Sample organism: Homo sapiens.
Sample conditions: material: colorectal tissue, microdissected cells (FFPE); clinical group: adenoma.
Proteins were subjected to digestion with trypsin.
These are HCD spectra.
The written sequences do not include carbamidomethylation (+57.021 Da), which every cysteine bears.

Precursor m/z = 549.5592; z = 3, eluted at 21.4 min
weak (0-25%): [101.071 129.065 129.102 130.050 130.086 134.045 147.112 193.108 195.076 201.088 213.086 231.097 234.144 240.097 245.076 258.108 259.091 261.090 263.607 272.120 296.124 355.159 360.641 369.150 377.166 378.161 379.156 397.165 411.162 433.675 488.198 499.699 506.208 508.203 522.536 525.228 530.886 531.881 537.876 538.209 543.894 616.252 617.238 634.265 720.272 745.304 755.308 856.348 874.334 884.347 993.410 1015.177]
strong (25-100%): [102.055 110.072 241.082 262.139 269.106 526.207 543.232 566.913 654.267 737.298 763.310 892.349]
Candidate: HMQEQTEEQEDDK (99%)
Chemical formula: C64H99N19O30S
Theoretical neutral mass: 1645.6526 Da
Precursor mass error: +1.9 ppm
Share of listed intensity explained: 73%
From protein: Midasin (MDN1, Q9NU22)
Residues: 3848-3860
Observed mass: 1645.656 Da
Order not fixed by the main ion series: H1-M2
Peak annotations:
y1: 147.112
y2: 262.139
y3: 377.166
y4: 506.208
y5: 634.265
y6: 763.310
y7: 892.349
y8: 993.410
b2: 269.106
b3: 397.165
b4: 526.207
b4++: 263.607
b5: 654.267
b6: 755.308
b6++: 378.161
b7: 884.347
y1-H2O: 129.102
y1-NH3: 130.086
y4-H2O: 488.198
y5-H2O: 616.252
y5-NH3: 617.238
y6-H2O: 745.304
y7-H2O: 874.334
b3-H2O: 379.156
b4-H2O: 508.203
b6-H2O: 737.298
b6-H2O++: 369.150
b7-H2O++: 433.675
internal-TE-H2O: 213.086
internal-TE: 231.097
internal-QE-H2O: 240.097
internal-EE-H2O: 241.082
internal-ED: 245.076
internal-QE: 258.108
internal-EE: 259.091
imm(Q): 101.071
imm(E): 102.055
imm(H): 110.072